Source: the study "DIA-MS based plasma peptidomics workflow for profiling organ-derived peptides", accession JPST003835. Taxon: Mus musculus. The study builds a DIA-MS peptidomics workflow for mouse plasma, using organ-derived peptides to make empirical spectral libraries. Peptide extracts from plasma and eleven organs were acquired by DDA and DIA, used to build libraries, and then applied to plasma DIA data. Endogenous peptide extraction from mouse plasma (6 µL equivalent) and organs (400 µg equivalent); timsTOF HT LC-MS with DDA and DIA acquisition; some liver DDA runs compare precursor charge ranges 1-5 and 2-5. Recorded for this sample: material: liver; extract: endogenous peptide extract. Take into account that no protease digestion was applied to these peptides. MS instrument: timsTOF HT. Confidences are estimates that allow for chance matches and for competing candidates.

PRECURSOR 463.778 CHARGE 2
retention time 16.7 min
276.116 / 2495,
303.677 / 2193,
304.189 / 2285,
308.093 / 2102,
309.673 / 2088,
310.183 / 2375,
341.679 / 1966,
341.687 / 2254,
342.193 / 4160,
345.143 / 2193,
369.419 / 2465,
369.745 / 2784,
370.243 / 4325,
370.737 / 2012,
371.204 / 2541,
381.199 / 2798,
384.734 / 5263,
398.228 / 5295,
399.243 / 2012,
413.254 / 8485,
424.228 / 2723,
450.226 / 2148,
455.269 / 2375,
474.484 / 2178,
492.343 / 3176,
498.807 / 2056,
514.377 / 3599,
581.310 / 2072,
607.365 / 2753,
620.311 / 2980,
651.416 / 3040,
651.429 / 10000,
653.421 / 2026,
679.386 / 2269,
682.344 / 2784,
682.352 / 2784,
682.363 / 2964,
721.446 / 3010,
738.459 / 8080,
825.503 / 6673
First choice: TSSHRLLL, 99%
Mods: none | Theoretical neutral mass: 925.5345 Da | Backbone bonds with an ion: 6 of 7 | Protein match: Probable imidazolonepropionase (Amdhd1, Q9DBA8) | Precursor neutral mass: 925.541 Da | Order not fixed by the main ion series: R5-L6
Interpreted peaks:
276.116 b(3)
341.687 b(6)²⁺
381.199 internal SHR
398.228 b(7)²⁺
413.254 y(7)²⁺
455.269 parent-NH3²⁺
514.377 y(4)
651.429 y(5)
682.363 b(6)
721.446 y(6)-NH3
738.459 y(6)
825.503 y(7)